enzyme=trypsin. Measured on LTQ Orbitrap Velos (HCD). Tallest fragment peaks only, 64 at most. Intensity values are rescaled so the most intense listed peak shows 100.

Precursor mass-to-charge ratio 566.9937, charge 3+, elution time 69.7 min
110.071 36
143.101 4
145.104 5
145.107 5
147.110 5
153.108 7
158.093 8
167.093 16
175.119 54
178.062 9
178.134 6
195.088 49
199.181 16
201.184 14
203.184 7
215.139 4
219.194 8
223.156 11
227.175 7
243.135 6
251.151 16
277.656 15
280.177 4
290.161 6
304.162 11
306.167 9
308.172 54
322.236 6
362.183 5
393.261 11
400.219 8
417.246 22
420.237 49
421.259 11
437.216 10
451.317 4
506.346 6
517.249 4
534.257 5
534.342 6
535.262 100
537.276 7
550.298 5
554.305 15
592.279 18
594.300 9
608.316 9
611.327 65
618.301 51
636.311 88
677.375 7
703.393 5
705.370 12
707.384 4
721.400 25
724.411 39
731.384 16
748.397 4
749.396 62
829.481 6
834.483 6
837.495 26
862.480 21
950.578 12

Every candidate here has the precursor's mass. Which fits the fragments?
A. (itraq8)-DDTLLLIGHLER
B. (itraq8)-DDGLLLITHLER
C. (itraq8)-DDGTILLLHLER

It is A, (itraq8)-DDTLLLIGHLER. The matched b and y ions number 15 for A, 9 for B and 8 for C.

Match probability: 99%
Assignments: 110.07 (H immonium), 158.09 (y1-NH3), 167.09 (internal GH-CO), 175.12 (y1), 195.09 (internal GH), 199.18 (internal LL-CO), 215.14 (internal TL), 223.16 (internal HL-CO), 227.18 (internal LL), 243.14 (internal LE), 251.15 (internal HL), 277.66 (y4 2+), 304.16 (y2), 306.17 (y5 2+), 308.17 (internal IGH), 400.22 (y3-NH3), 417.25 (y3), 420.24 (b1), 421.26 (internal LIGH), 437.22 (internal GHLE), 535.26 (b2), 537.28 (y4-NH3), 554.31 (y4), 594.30 (y5-NH3), 608.32 (a3), 611.33 (y5), 618.30 (b3-H2O), 636.31 (b3), 707.38 (y6-NH3), 721.40 (a4), 724.41 (y6), 731.38 (b4-H2O), 749.40 (b4), 834.48 (a5), 837.50 (y7), 862.48 (b5), 950.58 (y8)